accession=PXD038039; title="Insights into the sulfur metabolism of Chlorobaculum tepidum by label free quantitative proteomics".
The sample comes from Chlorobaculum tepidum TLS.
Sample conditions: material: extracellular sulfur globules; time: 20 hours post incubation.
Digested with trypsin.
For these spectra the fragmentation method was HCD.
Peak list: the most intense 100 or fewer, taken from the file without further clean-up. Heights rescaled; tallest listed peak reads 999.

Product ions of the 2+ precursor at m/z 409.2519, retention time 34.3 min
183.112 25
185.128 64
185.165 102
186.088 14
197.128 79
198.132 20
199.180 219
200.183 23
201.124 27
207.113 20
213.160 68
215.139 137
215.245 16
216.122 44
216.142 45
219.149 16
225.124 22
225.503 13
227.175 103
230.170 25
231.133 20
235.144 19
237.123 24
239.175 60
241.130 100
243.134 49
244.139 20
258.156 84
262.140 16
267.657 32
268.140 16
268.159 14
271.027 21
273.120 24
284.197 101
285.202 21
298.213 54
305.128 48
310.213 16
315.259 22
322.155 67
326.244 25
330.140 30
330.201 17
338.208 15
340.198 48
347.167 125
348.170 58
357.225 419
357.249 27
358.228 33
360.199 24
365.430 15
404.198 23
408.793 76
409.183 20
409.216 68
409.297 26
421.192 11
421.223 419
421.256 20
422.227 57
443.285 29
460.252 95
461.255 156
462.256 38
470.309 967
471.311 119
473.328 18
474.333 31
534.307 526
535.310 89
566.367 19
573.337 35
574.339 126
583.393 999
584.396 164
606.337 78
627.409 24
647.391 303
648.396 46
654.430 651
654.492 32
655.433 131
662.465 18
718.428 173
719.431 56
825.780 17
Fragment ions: 322.16 [y2 +M[Oxidation]R] | 421.22 [y3 +V] | 534.31 [y4 +L] | 267.66 [y4++] | 647.39 [y5 +I] | 718.43 [y6 +A] | 284.20 [b3 +VAI] | 258.16 [y2-CH4SO] | 305.13 [y2-NH3] | 357.23 [y3-CH4SO] | 404.20 [y3-NH3] | 470.31 [y4-CH4SO] | 583.39 [y5-CH4SO] | 654.43 [y6-CH4SO] | 298.21 [internal AIL] | 326.24 [internal ILV] | 268.16 [y4++ 13C] | 285.20 [b3 13C] | 358.23 [y3-CH4SO 13C] | 422.23 [y3 13C] | 471.31 [y4-CH4SO 13C] | 535.31 [y4 13C] | 584.40 [y5-CH4SO 13C] | 648.40 [y5 13C] | 655.43 [y6-CH4SO 13C] | 719.43 [y6 13C]
Match: VAILVM[Oxidation]R (confident, 99%)
Formula: C36H68N10O9S | Calculated monoisotopic mass: 816.4891 Da | Share of listed intensity explained: 67% | Protein's organism: Chlorobaculum tepidum | Precursor neutral mass: 816.489 Da | Stretches of unproven order: M6-R7